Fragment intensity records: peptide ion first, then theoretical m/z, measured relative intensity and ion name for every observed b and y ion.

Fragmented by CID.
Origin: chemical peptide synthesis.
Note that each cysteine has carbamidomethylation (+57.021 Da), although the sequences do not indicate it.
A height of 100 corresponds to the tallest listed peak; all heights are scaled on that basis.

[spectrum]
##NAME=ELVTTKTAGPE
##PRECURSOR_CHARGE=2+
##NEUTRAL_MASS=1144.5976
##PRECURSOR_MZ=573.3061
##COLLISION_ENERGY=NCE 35
#  mz  Relative  annotation
1  243.134  17  b2
2  245.113  12  y2
3  302.135  17  y3
4  342.202  14  b3
5  373.172  6  y4
6  402.709  7  y8 2+
7  443.250  9  b4
8  452.243  17  y9 2+
9  474.219  7  y5
10  499.779  10  b10 2+
11  508.785  22  y10 2+
12  544.298  5  b5
13  602.314  50  y6
14  672.393  2  b6
15  703.362  51  y7
16  773.440  2  b7
17  804.410  100  y8
18  844.477  9  b8
19  901.499  6  b9
20  903.478  33  y9
21  998.552  4  b10

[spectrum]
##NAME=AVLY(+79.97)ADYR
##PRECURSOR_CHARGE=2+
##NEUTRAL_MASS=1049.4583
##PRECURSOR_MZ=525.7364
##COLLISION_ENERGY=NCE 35
#  mz  Relative  annotation
1  171.113  8  b2
2  175.119  3  y1
3  284.197  6  b3
4  338.182  34  y2
5  440.684  100  y6 2+
6  453.209  4  y3
7  490.218  3  y7 2+
8  598.264  3  b5
9  713.291  15  b6
10  767.276  26  y5
11  876.354  3  b7
12  880.360  45  y6

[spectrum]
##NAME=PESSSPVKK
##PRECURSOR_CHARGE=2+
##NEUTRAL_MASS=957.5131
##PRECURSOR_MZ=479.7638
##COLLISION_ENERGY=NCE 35
#  mz  Relative  annotation
1  147.113  5  y1
2  227.103  30  b2
3  275.208  4  y2
4  314.135  8  b3
5  366.716  8  y7 2+
6  374.276  2  y3
7  401.167  3  b4
8  431.237  11  y8 2+
9  471.329  91  y4
10  488.199  2  b5
11  558.361  6  y5
12  645.393  29  y6
13  684.320  8  b7
14  732.425  100  y7
15  812.415  23  b8
16  861.468  14  y8

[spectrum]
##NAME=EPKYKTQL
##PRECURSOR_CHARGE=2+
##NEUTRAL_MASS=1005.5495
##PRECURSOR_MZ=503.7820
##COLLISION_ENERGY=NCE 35
#  mz  Relative  annotation
1  361.208  2  y3
2  390.734  28  y6 2+
3  438.235  7  b7 2+
4  439.261  100  y7 2+
5  489.303  2  y4
6  652.366  6  y5
7  780.461  1  y6

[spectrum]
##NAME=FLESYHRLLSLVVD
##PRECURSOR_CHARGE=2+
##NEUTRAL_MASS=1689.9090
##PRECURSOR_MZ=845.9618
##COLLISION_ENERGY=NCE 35
#  mz  Relative  annotation
1  523.775  2  b8 2+
2  526.317  1  y9 2+
3  532.298  2  y5
4  580.317  5  b9 2+
5  623.833  17  b10 2+
6  640.298  2  b5
7  651.364  2  y11 2+
8  680.375  44  b11 2+
9  715.886  11  y12 2+
10  729.909  100  b12 2+
11  772.428  2  y13 2+
12  777.357  3  b6
13  779.443  61  b13 2+
14  914.567  4  y8
15  933.458  3  b7
16  1046.542  3  b8
17  1051.626  4  y9
18  1159.626  15  b9
19  1301.721  1  y11
20  1359.742  4  b11
21  1430.764  1  y12
22  1458.810  1  b12

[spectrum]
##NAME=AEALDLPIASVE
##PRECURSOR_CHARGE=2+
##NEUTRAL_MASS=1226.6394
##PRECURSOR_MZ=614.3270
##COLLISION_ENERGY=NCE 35
#  mz  Relative  annotation
1  201.087  5  b2
2  247.129  13  y2
3  272.124  11  b3
4  334.161  18  y3
5  385.208  25  b4
6  405.198  29  y4
7  500.235  100  b5
8  518.282  11  y5
9  710.372  7  b7
10  728.419  95  y7
11  823.456  39  b8
12  843.446  20  y8
13  894.493  49  b9
14  956.530  7  y9
15  981.525  24  b10
16  1027.567  3  y10
17  1080.594  33  b11

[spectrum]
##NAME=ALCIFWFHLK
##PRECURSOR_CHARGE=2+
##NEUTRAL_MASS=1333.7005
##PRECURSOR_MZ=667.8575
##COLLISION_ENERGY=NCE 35
#  mz  Relative  annotation
1  260.197  22  y2
2  345.159  30  b3
3  397.256  17  y3
4  439.240  13  y6 2+
5  458.243  35  b4
6  495.782  17  y7 2+
7  538.263  9  b8 2+
8  544.324  35  y4
9  575.797  96  y8 2+
10  594.805  13  b9 2+
11  605.312  13  b5
12  632.339  30  y9 2+
13  730.404  52  y5
14  791.391  9  b6
15  877.472  100  y6
16  938.459  9  b7
17  990.556  43  y7
18  1075.518  13  b8
19  1150.587  22  y8
20  1188.602  26  b9

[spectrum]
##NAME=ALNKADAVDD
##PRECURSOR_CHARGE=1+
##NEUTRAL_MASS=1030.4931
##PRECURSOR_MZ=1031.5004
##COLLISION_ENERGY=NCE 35
#  mz  Relative  annotation
1  427.266  4  b4
2  498.303  11  b5
3  613.330  26  b6
4  684.367  23  b7
5  733.336  6  y7
6  783.436  100  b8
7  847.379  10  y8
8  898.463  65  b9

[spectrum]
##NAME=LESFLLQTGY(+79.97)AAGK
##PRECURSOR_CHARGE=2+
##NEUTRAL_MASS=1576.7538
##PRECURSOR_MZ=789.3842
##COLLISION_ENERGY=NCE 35
#  mz  Relative  annotation
1  243.134  5  b2
2  275.171  6  y3
3  330.166  14  b3
4  346.208  15  y4
5  374.157  2  y7 2+
6  477.234  9  b4
7  494.729  1  y9 2+
8  551.271  2  y10 2+
9  589.238  20  y5
10  590.318  28  b5
11  624.805  10  y11 2+
12  646.260  58  y6
13  668.321  38  y12 2+
14  703.403  37  b6
15  732.842  5  y13 2+
16  747.307  85  y7
17  831.461  21  b7
18  875.366  30  y8
19  932.509  19  b8
20  988.450  100  y9
21  989.530  33  b9
22  1101.534  37  y10
23  1232.560  12  b10
24  1248.602  11  y11
25  1303.597  10  b11
26  1335.634  16  y12
27  1374.634  18  b12
28  1431.656  5  b13

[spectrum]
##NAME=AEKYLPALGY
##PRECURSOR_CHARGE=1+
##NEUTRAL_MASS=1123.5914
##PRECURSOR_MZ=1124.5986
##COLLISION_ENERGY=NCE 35
#  mz  Relative  annotation
1  352.187  3  y3
2  492.245  5  b4
3  520.277  72  y5
4  605.329  40  b5
5  633.361  20  y6
6  702.382  4  b6
7  773.419  18  b7
8  796.424  3  y7
9  886.503  100  b8
10  924.519  14  y8
11  943.525  32  b9

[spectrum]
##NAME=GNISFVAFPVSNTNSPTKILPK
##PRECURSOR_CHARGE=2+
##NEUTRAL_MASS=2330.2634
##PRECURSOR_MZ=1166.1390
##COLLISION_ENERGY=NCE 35
#  mz  Relative  annotation
1  357.250  1  y3
2  470.334  2  y4
3  519.256  1  b5
4  618.325  2  b6
5  689.362  5  b7
6  748.428  3  y14 2+
7  796.529  4  y7
8  821.962  2  y15 2+
9  836.430  9  b8
10  857.480  5  y16 2+
11  883.561  3  y8
12  907.015  5  y17 2+
13  933.483  1  b9
14  980.549  2  y18 2+
15  988.018  2  b19 2+
16  997.604  3  y9
17  1024.065  4  y19 2+
18  1032.551  2  b10
19  1044.560  4  b20 2+
20  1080.607  2  y20 2+
21  1093.086  8  b21 2+
22  1098.652  4  y10
23  1119.583  1  b11
24  1137.628  2  y21 2+
25  1212.695  4  y11
26  1299.727  12  y12
27  1398.795  3  y13
28  1448.717  1  b14
29  1495.848  100  y14
30  1535.749  2  b15
31  1642.916  21  y15
32  1713.953  16  y16
33  1813.022  4  y17
34  1975.028  4  b19

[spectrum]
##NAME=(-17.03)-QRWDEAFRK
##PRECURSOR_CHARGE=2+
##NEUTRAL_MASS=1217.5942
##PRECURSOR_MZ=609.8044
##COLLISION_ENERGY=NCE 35
#  mz  Relative  annotation
1  268.140  19  b2
2  285.127  2  b4 2+
3  303.214  3  y2
4  349.648  1  b5 2+
5  383.198  1  y6 2+
6  385.167  1  b6 2+
7  450.282  4  y3
8  454.220  4  b3
9  458.701  1  b7 2+
10  476.238  2  y7 2+
11  521.319  23  y4
12  536.752  69  b8 2+
13  554.288  3  y8 2+
14  569.247  100  b4
15  650.362  57  y5
16  698.289  30  b5
17  765.389  7  y6
18  769.326  13  b6
19  916.395  19  b7
20  951.468  23  y7
21  1072.496  2  b8

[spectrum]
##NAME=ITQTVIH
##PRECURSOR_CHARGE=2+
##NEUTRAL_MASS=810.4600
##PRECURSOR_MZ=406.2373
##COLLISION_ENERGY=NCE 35
#  mz  Relative  annotation
1  156.077  5  y1
2  215.139  47  b2
3  269.161  7  y2
4  299.171  17  y5 2+
5  343.198  3  b3
6  349.695  16  y6 2+
7  368.229  5  y3
8  444.245  3  b4
9  469.277  31  y4
10  543.314  3  b5
11  597.336  100  y5
12  656.398  2  b6
13  698.383  24  y6

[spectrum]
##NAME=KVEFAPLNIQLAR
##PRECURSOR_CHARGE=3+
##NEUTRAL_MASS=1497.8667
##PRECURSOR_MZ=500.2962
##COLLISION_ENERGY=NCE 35
#  mz  Relative  annotation
1  175.119  6  y1
2  228.171  5  b2
3  244.153  4  y4 2+
4  246.156  22  y2
5  288.163  2  b5 2+
6  300.695  22  y5 2+
7  336.689  26  b6 2+
8  357.213  22  b3
9  359.240  60  y3
10  393.231  14  b7 2+
11  414.259  1  y7 2+
12  450.253  31  b8 2+
13  462.785  21  y8 2+
14  487.299  100  y4
15  504.282  4  b4
16  506.795  16  b9 2+
17  570.824  25  b10 2+
18  571.838  7  y10 2+
19  575.319  51  b5
20  600.383  34  y5
21  627.366  21  b11 2+
22  636.359  1  y11 2+
23  662.885  6  b12 2+
24  672.372  6  b6
25  685.893  1  y12 2+
26  714.426  32  y6
27  785.456  21  b7
28  827.510  2  y7
29  899.499  30  b8
30  1012.583  5  b9